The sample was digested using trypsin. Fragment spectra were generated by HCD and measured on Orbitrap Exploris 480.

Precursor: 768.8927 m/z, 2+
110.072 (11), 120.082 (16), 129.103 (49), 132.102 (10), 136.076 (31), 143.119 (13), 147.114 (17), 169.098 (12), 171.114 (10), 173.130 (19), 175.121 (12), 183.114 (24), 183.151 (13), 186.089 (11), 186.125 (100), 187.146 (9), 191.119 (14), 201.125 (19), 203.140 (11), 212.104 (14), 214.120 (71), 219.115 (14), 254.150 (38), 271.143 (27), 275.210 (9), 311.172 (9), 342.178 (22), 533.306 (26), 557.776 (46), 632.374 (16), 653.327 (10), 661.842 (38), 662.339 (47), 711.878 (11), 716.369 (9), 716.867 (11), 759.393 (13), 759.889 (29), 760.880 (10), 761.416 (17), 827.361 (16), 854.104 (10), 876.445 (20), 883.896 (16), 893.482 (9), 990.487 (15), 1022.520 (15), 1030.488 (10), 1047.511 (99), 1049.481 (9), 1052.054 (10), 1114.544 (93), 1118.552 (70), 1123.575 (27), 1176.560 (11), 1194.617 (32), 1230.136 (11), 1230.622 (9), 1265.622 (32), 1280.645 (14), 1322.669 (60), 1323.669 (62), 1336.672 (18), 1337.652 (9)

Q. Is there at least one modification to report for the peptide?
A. None.

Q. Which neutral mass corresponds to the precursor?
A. 1535.771 Da, obtained as 2 × (m/z − 1.00728).

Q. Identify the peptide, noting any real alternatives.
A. VTAFAGNDEVSALSR - very strong, 99%

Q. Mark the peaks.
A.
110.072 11 ?
120.082 16 Imm-F
129.103 49 ?
132.102 10 ?
136.076 31 ?
143.119 13 ?
147.114 17 ?
169.098 12 ?
171.114 10 ?
173.130 19 a2
175.121 12 y1
183.114 24 b2-H2O
183.151 13 ?
186.089 11 ?
186.125 100 ?
187.146 9 ?
191.119 14 ?
201.125 19 b2
203.140 11 ?
212.104 14 ?
214.120 71 ?
219.115 14 ?
254.150 38 b3-H2O
271.143 27 ?
275.210 9 ?
311.172 9 ?
342.178 22 ?
533.306 26 y5
557.776 46 ?
632.374 16 y6
653.327 10 ?
661.842 38 ?
662.339 47 ?
711.878 11 ?
716.369 9 ?
716.867 11 ?
759.393 13 ?
759.889 29 p-H2O++
760.880 10 ?
761.416 17 y7
827.361 16 ?
854.104 10 ?
876.445 20 y8
883.896 16 ?
893.482 9 ?
990.487 15 y9
1022.520 15 ?
1030.488 10 y10-NH3
1047.511 99 y10
1049.481 9 ?
1052.054 10 ?
1114.544 93 ?
1118.552 70 y11
1123.575 27 ?
1176.560 11 ?
1194.617 32 ?
1230.136 11 ?
1230.622 9 ?
1265.622 32 y12
1280.645 14 ?
1322.669 60 ?
1323.669 62 ?
1336.672 18 y13
1337.652 9 ?

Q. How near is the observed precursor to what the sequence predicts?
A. The calculated value is m/z 768.8863, and the resulting error is +8.4 ppm.

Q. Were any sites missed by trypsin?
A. Zero.

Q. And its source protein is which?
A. Histidine kinase (C3Y92_13400, A0A4P6HLT6, Solidesulfovibrio carbinolicus), residues 321 to 335.